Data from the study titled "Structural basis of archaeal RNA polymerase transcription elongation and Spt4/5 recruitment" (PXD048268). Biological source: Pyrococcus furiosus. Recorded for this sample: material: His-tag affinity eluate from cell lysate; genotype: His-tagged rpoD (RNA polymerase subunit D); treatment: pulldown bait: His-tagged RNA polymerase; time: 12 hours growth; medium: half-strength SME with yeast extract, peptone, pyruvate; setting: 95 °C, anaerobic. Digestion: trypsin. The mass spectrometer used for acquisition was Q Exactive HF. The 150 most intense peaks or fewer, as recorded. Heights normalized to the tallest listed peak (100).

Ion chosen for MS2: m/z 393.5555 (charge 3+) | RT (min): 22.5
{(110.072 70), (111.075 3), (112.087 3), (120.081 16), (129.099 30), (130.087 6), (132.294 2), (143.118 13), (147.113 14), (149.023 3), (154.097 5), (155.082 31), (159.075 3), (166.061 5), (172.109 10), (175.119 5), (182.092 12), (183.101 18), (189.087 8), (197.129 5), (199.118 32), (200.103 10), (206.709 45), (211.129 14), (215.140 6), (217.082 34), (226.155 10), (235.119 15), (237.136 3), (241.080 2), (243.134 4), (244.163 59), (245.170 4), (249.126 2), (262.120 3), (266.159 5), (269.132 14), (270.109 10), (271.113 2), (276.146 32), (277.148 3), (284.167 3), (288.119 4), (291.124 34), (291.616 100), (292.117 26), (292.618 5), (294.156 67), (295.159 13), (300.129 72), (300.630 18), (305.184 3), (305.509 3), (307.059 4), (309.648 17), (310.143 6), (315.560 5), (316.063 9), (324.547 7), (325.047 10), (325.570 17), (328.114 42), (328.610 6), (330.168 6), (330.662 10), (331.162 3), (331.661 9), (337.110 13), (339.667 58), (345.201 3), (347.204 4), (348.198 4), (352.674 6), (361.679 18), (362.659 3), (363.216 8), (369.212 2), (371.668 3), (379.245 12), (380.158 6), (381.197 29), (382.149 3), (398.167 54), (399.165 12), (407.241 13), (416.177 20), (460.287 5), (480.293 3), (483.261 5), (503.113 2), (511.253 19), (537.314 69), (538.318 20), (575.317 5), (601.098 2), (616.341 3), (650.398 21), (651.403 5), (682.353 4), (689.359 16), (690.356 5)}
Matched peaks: imm. H (110.072) | imm. H iso1 (111.075) | y1-NH3 (130.087) | y1 (147.113) | a2 (172.109) | b2-H2O (182.092) | b2 (200.103) | y2-H2O (226.155) | y2 (244.163) | b3-NH3 (270.109) | b3-NH3 iso1 (271.113) | internal-ASE (288.119) | internal-GVH (294.156) | internal-GVH iso1 (295.159) | internal-SEI (330.168) | y3-H2O (363.216) | b4-H2O (398.167) | internal-LGVH (407.241) | b4 (416.177) | y4 (480.293) | b5-H2O (511.253) | y5 (537.314) | y5 iso1 (538.318) | y6 (650.398) | y6 iso1 (651.403)
Leading candidate: QASEILGVHPK
Confidence in the match: almost certain
Modifications: none
Monoisotopic mass: 1177.6455 Da
Precursor mass error: -0.7 ppm
Backbone bonds with an ion: 7 of 10
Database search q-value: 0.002
Measured neutral mass: 1177.645 Da
Residues whose order the peaks leave open: Q1-A2, S3-E4, V8-H9